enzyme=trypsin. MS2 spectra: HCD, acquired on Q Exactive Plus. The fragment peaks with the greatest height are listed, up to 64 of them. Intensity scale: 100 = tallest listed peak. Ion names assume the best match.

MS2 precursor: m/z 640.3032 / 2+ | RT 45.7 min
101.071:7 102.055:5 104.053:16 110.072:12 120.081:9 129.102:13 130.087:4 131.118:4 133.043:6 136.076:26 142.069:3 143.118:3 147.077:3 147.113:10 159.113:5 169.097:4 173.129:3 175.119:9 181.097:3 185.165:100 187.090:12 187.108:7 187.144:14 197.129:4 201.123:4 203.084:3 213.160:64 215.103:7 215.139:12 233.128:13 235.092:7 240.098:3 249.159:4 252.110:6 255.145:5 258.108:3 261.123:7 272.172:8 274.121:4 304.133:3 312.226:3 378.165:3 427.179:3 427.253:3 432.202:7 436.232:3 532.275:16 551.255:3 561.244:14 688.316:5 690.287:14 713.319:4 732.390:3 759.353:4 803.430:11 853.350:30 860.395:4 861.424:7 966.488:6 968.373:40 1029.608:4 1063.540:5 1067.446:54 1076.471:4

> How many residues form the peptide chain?
10 amino acid residues.

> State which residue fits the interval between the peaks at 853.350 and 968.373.
The difference is 115.023, which corresponds to aspartate (D), residue mass 115.027.

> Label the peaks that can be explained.
185.165 → a(2)
213.160 → b(2)
1067.446 → y(8)
968.373 → y(7)
853.350 → y(6)
136.076 → immonium Y
690.287 → y(5)
561.244 → y(4)
175.119 → y(1)
272.172 → y(2)
187.108 → int(VD-CO)
432.202 → y(3)
215.103 → int(VD)
133.043 → immonium C(cam)
102.055 → immonium E
255.145 → y(2)-NH3
312.226 → b(3)
427.179 → y(6)^2+
427.253 → b(4)
378.165 → int(VDY)

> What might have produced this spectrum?
VIVDYEEC[+57.0215]PR
Confidence: 99%
Also possible: nothing close

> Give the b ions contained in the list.
b2, b3 and b4.

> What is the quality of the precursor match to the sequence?
From the calculated m/z, 640.3030, an error of +0.3 ppm follows.

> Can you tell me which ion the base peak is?
The peak at m/z 185.165 is assigned to a(2), which represents the first 2 residues (VI), charge 1+, minus CO.